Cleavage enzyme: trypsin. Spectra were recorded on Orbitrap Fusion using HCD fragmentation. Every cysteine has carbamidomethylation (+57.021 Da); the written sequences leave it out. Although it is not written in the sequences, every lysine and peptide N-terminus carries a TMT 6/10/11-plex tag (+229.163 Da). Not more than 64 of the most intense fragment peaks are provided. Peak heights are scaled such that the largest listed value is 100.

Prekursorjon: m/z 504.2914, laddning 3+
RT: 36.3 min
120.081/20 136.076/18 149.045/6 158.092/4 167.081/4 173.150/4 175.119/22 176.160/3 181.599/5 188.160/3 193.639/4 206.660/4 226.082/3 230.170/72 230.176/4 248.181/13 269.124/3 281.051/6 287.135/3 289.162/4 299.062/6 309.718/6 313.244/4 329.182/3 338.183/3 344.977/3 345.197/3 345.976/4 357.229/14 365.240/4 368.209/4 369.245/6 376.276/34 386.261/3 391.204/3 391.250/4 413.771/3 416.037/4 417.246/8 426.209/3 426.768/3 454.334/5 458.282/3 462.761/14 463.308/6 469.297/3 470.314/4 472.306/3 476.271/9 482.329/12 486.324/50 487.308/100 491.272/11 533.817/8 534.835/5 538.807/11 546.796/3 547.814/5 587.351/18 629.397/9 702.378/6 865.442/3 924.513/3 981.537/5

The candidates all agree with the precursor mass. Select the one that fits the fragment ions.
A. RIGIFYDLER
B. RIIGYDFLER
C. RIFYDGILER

(C)
The number of matched b and y ions is 4 for A, 4 for B and 11 for C.

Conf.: firm
Fragment annotation: 230.17 whole tag, 175.12 y1, 120.08 immonium F, 587.35 y5, 136.08 immonium Y, 462.76 b5++, 482.33 b2-NH3, 538.81 b7-H2O++, 491.27 b6++, 629.40 b3-NH3, 417.25 y3, 702.38 y6, 981.54 b6, 547.81 b7++, 158.09 y1-NH3, 193.64 b1++, 924.51 b5, 287.14 y2-NH3, 865.44 y7